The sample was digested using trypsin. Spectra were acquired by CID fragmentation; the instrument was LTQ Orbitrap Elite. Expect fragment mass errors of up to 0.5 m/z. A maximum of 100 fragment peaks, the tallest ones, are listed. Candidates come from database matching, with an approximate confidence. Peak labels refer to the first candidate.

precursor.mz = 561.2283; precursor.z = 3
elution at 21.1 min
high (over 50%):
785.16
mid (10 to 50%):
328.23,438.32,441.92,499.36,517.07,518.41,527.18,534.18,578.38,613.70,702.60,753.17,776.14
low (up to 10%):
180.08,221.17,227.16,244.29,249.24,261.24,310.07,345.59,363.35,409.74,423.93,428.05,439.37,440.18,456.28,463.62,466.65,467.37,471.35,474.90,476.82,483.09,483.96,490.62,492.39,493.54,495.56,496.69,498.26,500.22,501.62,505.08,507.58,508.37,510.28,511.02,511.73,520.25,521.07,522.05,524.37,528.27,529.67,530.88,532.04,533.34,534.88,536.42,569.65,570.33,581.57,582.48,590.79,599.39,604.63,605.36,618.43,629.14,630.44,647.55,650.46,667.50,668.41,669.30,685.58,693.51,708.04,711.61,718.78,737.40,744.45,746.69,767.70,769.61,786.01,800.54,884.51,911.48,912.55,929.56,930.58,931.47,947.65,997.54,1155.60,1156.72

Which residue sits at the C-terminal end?
D, that is, aspartate.

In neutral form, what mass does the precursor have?
1680.663 Da, from (m/z − 1.00728) × 3.

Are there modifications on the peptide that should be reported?
Yes. What should be reported: oxidation on M2.

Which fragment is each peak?
- b_2, 261.24
- y_3, 328.23
- y_4-18, 438.32
- b_7(2+), 441.92
- y_4, 456.28
- b_8(2+), 499.36
- b_13(3+), 517.07
- b_4, 527.18
- b_4 M+1, 528.27
- y_10-18(2+) or y_10-17(2+), 569.65
- y_10(2+), 578.38
- b_10(2+), 613.70
- b_12(2+), 746.69
- b_6, 753.17
- y_13-18(2+) or y_13-17(2+), 776.14
- y_13(2+), 785.16
- b_8, 997.54
- y_10, 1155.60
- y_10 M+1, 1156.72

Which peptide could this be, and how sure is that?
IM[+15.9949]EHPEEDQTQHGD (99%)

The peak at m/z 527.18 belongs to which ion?
Peak m/z 527.18 -> b_4: the first 4 residues (IMEH), charge 1+.

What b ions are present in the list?
b2, b4, b6, b7, b8, b10, b12 and b13.

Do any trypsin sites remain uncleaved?
Missed sites: 0.